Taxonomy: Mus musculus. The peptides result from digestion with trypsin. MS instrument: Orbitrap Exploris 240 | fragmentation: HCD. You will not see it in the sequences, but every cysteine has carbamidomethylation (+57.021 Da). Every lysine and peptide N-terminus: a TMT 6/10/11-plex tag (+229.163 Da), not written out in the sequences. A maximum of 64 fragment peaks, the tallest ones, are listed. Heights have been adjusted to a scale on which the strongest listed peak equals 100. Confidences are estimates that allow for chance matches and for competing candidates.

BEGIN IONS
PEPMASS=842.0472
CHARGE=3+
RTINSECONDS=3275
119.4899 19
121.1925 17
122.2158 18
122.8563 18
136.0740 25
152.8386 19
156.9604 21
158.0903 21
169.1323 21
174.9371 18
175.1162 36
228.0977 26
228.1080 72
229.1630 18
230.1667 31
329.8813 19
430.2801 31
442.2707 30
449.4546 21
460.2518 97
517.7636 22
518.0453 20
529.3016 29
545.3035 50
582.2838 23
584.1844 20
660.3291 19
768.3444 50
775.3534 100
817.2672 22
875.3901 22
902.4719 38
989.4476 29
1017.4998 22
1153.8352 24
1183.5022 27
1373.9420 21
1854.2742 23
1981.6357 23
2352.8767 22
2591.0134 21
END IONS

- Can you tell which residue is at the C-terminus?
  That is arginine (R).

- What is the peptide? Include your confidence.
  {"SIDDDVDENEEDAYRSPLGR": "near certain, 99%"}

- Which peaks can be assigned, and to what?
  136.0740 [immonium Y], 158.0903 [y1-NH3], 175.1162 [y1], 230.1667 [whole tag], 430.2801 [b2], 442.2707 [y4], 460.2518 [y8²⁺], 517.7636 [y9²⁺], 529.3016 [y5], 545.3035 [b3], 582.2838 [y10²⁺], 660.3291 [b4], 768.3444 [y13²⁺], 775.3534 [b5], 875.3901 [y15²⁺], 902.4719 [y8-NH3], 989.4476 [b7], 1017.4998 [y9-NH3]